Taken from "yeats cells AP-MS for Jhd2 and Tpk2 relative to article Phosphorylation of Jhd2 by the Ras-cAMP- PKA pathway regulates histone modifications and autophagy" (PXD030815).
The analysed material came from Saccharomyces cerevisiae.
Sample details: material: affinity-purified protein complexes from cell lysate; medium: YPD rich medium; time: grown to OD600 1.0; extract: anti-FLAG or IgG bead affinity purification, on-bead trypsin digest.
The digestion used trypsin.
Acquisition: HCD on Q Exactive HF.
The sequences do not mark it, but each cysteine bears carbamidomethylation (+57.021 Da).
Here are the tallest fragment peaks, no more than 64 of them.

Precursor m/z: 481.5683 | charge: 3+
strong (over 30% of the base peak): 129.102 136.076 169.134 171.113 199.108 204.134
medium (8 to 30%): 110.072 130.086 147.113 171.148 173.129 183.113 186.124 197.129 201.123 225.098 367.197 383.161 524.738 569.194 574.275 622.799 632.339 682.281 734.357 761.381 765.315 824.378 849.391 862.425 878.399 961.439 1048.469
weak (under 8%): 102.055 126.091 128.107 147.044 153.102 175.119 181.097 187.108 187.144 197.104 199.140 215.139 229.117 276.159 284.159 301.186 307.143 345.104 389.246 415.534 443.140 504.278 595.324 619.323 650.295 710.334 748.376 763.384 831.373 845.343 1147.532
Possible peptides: {"PTPVSHNDDLYGK": 0.99}
Modified residues: none
Formula: C63H95N17O22
Monoisotopic mass: 1441.6838 Da
Precursor error: -0.5 ppm
Bond coverage: 9 of 12
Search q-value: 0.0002
Taxon: Saccharomyces cerevisiae
Precursor neutral mass: 1441.683 Da
Identified fragments: H immonium at 110.072 | y1-H2O at 129.102 | y1-NH3 at 130.086 | Y immonium at 136.076 | y1 at 147.113 | internal PV-CO at 169.134 | a2 at 171.113 | b2-H2O at 181.097 | y2-H2O at 186.124 | y2-NH3 at 187.108 | internal SH-CO at 197.104 | internal PV at 197.129 | b2 at 199.108 | internal DL-CO at 201.123 | y2 at 204.134 | internal SH at 225.098 | internal DL at 229.117 | internal PVS at 284.159 | internal NDD at 345.104 | y3 at 367.197 | y11+++ at 415.534 | y9++ at 524.738 | y10++ at 574.275 | b6 at 619.323 | y11++ at 622.799 | y6 at 710.334 | y7 at 824.378 | y8 at 961.439 | y9 at 1048.469 | y10 at 1147.532